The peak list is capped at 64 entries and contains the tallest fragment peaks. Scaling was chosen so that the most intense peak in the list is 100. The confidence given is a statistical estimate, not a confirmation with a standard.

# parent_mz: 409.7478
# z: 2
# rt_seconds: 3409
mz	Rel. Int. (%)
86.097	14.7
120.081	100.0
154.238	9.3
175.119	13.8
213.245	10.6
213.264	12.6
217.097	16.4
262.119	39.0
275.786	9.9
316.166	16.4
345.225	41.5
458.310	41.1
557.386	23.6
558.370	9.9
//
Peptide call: FNVLVAR
Conf.: very high, 98%
Formula: C38H63N11O9
Error: +0.0 ppm
Matched intensity: 76%
Cleavages seen: 4 of 6
Measured neutral mass: 817.481 Da
Ion assignments:
- immonium L/I, 86.097
- immonium F, 120.081
- y1, 175.119
- b2, 262.119
- y3, 345.225
- y4, 458.310
- y5, 557.386

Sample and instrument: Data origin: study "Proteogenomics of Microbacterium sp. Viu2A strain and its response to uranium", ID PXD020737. This sample is of Microbacterium sp. origin. Conditions of this sample: strain: Viu2A. Protease used: trypsin. Tandem mass spectra were obtained on Q Exactive HF.